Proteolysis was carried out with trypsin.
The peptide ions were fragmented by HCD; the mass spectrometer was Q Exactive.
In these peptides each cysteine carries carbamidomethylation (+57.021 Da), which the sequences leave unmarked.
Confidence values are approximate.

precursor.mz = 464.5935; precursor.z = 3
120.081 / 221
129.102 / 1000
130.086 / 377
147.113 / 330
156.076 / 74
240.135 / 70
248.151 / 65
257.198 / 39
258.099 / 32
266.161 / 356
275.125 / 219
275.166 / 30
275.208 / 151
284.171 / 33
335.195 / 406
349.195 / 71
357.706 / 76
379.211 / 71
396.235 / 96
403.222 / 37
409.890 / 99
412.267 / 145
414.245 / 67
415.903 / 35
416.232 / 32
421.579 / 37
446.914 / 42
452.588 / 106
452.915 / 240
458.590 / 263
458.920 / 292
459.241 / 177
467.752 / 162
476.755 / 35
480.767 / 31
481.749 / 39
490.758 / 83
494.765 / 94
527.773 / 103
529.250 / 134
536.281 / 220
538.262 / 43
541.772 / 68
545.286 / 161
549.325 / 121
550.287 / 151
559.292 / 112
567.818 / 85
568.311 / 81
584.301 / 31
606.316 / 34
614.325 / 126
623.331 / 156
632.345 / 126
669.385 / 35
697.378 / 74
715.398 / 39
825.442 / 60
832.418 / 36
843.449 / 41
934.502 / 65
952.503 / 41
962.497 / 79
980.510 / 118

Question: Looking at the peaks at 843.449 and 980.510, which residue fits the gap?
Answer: Here the gap is 137.061, a match for histidine (H) with its residue mass of 137.059.

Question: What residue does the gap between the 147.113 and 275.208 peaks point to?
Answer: The spacing comes out at 128.095. That corresponds to lysine (K), residue mass 128.095.

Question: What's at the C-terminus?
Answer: It is lysine (K).

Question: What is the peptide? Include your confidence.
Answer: EKRPGFQHHKK (prob. 0.99)

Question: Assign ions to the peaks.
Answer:
* 120.081 = Imm-F
* 129.102 = y1-H2O
* 130.086 = y1-NH3
* 147.113 = y1
* 240.135 = b2-H2O
* 257.198 = y2-H2O
* 266.161 = int. HK
* 275.125 = int. HH
* 275.166 = y4++
* 275.208 = y2
* 349.195 = b6-H2O++
* 396.235 = b3-H2O
* 403.222 = int. HHK
* 412.267 = y3
* 414.245 = b3
* 421.579 = y10+++
* 458.590 = prec-H2O+++
* 458.920 = prec-NH3+++
* 481.749 = b8-H2O++
* 490.758 = b8++
* 549.325 = y4
* 550.287 = b9-H2O++
* 559.292 = b9++
* 567.818 = y9++
* 614.325 = b10-H2O++
* 623.331 = b10++
* 697.378 = b6-H2O
* 715.398 = b6
* 825.442 = b7-H2O
* 843.449 = b7
* 962.497 = b8-H2O
* 980.510 = b8